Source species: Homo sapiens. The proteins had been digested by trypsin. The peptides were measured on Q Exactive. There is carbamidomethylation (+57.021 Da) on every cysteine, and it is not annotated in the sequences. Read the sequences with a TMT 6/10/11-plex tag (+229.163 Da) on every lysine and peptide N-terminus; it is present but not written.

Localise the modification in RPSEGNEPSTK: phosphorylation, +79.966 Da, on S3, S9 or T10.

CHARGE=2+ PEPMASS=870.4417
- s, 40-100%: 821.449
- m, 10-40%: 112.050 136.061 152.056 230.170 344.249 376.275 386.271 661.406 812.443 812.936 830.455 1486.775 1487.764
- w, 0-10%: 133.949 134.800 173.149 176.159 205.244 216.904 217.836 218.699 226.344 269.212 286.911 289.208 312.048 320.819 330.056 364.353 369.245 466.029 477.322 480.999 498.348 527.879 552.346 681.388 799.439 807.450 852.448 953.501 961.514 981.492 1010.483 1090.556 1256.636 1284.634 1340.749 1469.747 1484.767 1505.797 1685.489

Ion evidence (y(4) at 661.406, y(7) at 961.514 and y(8) at 1090.556) fits S3, not S9. Ion evidence (y(2) at 477.322, y(4) at 661.406 and y(8) at 1090.556) fits S3, not T10. With the modification at S3, the peptide reads RPS[Phospho]EGNEPSTK.

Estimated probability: 0.99
Assigned peaks: 376.275 [y(1)], 477.322 [y(2)], 661.406 [y(4)], 961.514 [y(7)], 1090.556 [y(8)], 386.271 [b(1)], 1256.636 [y(10)-H3PO4], 552.346 [b(3)-H3PO4], 681.388 [b(4)-H3PO4], 852.448 [b(6)-H3PO4], 981.492 [b(7)-H3PO4], 821.449 [prec-H3PO4++], 230.170 [cleaved tag]